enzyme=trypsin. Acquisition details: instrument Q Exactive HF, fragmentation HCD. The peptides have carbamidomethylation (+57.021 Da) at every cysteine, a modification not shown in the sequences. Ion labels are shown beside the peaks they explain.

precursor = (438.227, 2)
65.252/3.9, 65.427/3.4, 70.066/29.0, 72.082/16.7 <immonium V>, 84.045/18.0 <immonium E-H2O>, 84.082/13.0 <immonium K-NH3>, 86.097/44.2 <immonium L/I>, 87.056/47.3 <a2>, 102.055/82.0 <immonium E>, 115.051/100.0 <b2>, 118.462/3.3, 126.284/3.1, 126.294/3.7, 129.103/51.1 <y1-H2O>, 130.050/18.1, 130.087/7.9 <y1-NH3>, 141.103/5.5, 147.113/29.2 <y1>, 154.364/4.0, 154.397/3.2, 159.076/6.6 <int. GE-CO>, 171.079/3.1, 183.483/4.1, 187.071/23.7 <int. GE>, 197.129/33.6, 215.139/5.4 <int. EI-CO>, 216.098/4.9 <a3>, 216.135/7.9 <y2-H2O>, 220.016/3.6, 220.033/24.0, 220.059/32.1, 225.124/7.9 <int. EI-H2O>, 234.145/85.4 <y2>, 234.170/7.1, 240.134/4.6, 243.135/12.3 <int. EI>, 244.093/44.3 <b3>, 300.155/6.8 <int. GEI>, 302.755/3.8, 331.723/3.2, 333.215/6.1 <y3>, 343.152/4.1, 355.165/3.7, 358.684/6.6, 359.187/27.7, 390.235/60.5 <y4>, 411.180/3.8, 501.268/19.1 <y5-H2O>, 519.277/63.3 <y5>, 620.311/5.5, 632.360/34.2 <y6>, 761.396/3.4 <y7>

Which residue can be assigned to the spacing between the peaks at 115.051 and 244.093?
A residue mass of 129.043, that of glutamate (E), matches the observed gap of 129.042.

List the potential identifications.
GGEIEGVSK
Conf.: 99%